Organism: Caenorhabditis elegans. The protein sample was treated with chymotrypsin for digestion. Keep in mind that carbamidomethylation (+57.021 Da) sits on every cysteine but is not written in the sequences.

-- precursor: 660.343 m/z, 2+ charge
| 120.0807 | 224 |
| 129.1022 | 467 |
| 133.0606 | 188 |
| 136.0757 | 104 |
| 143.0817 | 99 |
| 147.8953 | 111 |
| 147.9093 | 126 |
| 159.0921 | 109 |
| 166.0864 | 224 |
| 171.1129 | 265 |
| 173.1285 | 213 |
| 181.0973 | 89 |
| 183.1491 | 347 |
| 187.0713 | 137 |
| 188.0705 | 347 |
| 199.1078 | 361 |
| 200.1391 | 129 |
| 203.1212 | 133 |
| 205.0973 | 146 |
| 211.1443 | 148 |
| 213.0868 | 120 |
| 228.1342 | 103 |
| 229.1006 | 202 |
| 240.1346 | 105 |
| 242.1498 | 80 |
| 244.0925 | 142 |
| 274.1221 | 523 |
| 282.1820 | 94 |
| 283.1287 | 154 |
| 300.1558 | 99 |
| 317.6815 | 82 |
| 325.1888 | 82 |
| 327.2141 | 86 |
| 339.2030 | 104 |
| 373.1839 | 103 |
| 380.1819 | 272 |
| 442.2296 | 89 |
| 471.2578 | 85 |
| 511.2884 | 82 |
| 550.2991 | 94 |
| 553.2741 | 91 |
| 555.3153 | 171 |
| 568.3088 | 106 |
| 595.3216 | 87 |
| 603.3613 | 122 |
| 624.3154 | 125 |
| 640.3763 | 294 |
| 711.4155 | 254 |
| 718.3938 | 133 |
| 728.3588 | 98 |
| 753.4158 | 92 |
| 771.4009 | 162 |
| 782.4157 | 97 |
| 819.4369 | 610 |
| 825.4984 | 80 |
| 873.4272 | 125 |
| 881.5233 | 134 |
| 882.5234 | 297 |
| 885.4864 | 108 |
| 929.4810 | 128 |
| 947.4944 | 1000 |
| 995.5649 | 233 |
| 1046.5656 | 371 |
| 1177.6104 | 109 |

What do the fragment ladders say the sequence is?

The neutral mass is 1318.671 Da for the 2+ precursor at m/z 660.343.

y series read C-terminus first; origin at water plus a proton (19.018):
y1 166.0864: +147.0686 = F
y? 603.3613: +437.2749 = an unresolved gap
y? 718.3938: +115.0325 = D
y? 819.4369: +101.0431 = T
y? 947.4944: +128.0575 = Q
y? 1046.5656: +99.0712 = V
y? 1177.6104: +131.0448 = M
What remains between the final y ion and the whole peptide (MH+)? 142.07 = maybe A + A

Series: b; read from: N-terminus; start: a proton (1.007):
b2 143.0817: +142.0744 = maybe A + A
b3 274.1221: +131.0404 = M
b? 873.4272: +599.3051 = an unresolved gap

Across the two ladders, b 873.4272 to the complement of y 603.3613: 156.10 = R
Across the two ladders, b 873.4272 to the complement of y 166.0864: 281.17 = an unresolved gap

That gives [gap 142.0744]MVQTDR[gap 281.17]F; these steps do not settle the rest.

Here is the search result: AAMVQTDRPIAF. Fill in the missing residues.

142.0744 Da is AA, whose residues add up to 142.074.
281.17 Da is PIA, whose residues add up to 281.174.
The peptide's calculated mass is 1318.670 Da.

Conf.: very strong
Fragment matches: F immonium = 120.0807; b2+ = 143.0817; y1+ = 166.0864; b3+ = 274.1221; internal PIA = 282.1820; internal TDR = 373.1839; y5+ = 603.3613; y6+ = 718.3938; y7+ = 819.4369; b8+ = 873.4272; y8-H2O+ = 929.4810; y8+ = 947.4944; y9+ = 1046.5656; y10+ = 1177.6104